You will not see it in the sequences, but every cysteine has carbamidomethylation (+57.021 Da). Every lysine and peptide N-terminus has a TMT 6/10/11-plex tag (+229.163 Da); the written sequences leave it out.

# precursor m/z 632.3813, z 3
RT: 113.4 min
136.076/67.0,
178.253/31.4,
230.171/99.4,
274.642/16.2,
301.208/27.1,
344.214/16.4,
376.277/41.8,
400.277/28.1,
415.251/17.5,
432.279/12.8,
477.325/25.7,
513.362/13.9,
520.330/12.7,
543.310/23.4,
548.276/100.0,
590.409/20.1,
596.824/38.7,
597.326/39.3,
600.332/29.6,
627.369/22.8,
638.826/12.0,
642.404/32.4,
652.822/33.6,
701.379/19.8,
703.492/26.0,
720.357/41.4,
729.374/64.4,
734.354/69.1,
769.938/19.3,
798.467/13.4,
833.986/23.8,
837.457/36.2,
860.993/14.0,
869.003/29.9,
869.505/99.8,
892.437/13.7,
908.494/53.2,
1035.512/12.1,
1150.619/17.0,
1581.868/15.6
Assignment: AVLEVAGVSDILTK + a sodium ion in place of a proton (+21.982 Da) (site open), probability 0.90
Protein's organism: Desulfitobacterium hafniense
What each peak is: 376.277: y1 +K, 477.325: y2 +T, 590.409: y3 +L, 703.492: y4 +I, 627.369: y10^2+, 301.208: b1 +A, 400.277: b2 +V, 513.362: b3 +L, 642.404: b4 +E, 230.171: tag ion

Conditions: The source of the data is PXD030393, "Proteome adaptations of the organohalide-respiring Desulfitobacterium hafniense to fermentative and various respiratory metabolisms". The sample originates from Desulfitobacterium hafniense DCB-2. Sample details: strain: DCB-2; material: cells; extract: OFF-Gel peptide fraction; fraction: 02. Enzyme: trypsin. Spectra were acquired by HCD fragmentation; the instrument was Orbitrap Fusion Lumos.